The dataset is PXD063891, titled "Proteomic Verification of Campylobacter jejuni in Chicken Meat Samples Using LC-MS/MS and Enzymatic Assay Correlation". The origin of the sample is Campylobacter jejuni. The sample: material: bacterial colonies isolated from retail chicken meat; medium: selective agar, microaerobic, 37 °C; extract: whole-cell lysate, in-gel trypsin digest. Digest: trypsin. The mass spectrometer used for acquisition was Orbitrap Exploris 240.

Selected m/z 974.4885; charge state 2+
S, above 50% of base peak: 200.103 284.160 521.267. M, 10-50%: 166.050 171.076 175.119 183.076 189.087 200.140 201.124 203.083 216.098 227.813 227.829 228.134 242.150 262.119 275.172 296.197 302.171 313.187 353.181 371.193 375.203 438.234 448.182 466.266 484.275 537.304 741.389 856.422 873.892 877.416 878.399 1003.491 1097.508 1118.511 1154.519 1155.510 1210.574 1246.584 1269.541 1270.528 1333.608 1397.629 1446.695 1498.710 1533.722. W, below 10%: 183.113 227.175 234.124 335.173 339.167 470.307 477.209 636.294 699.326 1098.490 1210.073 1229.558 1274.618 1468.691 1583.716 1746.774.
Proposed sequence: TSLLSLSQDFDGFVYGAK
P(correct): 99%
Formula: C89H134N20O29 | Monoisotopic mass: 1946.9626 Da | Error: -0.1 ppm | Explained intensity: 32% | Backbone bonds with an ion: 13 of 17 | Neutral mass: 1946.962 Da | Residues the ladder does not order: T1-S2, G12-F13, G16-K18
Labelled peaks:
- b2-H2O, 171.076
- b2, 189.087
- y2-H2O, 200.140
- y2-NH3, 201.124
- y3, 275.172
- b3-H2O, 284.160
- b3, 302.171
- y4, 438.234
- b5-H2O, 484.275
- y5, 537.304
- y7, 741.389
- y8, 856.422
- y9, 1003.491
- y10, 1118.511
- y11-NH3, 1229.558
- y11, 1246.584
- y12, 1333.608
- y13, 1446.695
- y14, 1533.722